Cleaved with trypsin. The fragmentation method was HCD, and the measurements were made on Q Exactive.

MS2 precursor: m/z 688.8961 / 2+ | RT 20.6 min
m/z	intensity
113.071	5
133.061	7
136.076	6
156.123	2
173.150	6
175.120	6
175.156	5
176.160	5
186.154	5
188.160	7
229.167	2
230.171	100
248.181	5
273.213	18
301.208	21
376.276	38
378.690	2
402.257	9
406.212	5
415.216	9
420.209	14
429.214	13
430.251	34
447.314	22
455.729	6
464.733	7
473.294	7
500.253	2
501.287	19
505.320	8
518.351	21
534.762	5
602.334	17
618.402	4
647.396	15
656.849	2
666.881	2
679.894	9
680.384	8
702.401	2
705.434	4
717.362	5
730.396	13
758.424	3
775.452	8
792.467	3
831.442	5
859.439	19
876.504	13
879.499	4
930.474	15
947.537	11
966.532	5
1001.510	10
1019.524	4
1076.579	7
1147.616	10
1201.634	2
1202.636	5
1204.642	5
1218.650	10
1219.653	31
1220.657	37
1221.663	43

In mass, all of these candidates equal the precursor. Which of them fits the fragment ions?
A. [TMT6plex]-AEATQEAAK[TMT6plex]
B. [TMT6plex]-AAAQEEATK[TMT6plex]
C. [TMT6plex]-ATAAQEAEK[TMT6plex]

Choose A, [TMT6plex]-AEATQEAAK[TMT6plex]. Count of matched b and y ions: 16 for A, 4 for B and 7 for C.

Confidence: near certain
What each peak is: 376.276 y1; 447.314 y2; 518.351 y3; 647.396 y4; 775.452 y5; 876.504 y6; 947.537 y7; 1076.579 y8; 301.208 b1; 430.251 b2; 501.287 b3; 602.334 b4; 730.396 b5; 859.439 b6; 930.474 b7; 1001.510 b8; 758.424 y5-NH3; 273.213 a1; 402.257 a2; 473.294 a3; 702.401 a5; 831.442 a6; 679.894 p-H2O++; 680.384 p-NH3++; 230.171 cleaved tag